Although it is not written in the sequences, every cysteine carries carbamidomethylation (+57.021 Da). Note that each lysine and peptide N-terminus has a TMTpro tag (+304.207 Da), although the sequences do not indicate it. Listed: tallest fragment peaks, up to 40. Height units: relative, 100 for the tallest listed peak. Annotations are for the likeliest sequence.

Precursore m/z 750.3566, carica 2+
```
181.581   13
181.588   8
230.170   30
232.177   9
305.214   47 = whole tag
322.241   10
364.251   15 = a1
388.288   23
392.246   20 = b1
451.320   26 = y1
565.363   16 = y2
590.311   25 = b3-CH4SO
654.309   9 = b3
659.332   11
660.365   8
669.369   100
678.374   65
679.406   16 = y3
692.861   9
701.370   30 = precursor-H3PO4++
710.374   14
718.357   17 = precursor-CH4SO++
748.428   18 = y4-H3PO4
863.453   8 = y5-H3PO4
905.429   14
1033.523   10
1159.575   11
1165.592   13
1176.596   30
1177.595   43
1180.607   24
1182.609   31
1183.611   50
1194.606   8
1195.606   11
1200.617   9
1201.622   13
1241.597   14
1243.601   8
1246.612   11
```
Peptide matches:
1. SM(ox)DS(ph)NNK 99%
Modified residues: oxidation on M2 and phosphorylation on S4
Cleavages seen: 5 of 6
Organism: Plasmodium falciparum
Neutral mass: 1498.699 Da
Order taken from the database: M2-D3

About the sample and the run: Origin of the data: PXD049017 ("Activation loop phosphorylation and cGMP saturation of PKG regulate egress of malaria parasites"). The analysed material came from Plasmodium falciparum 3D7. Digestion was done with trypsin. Note that the data were acquired on Orbitrap Eclipse with HCD fragmentation.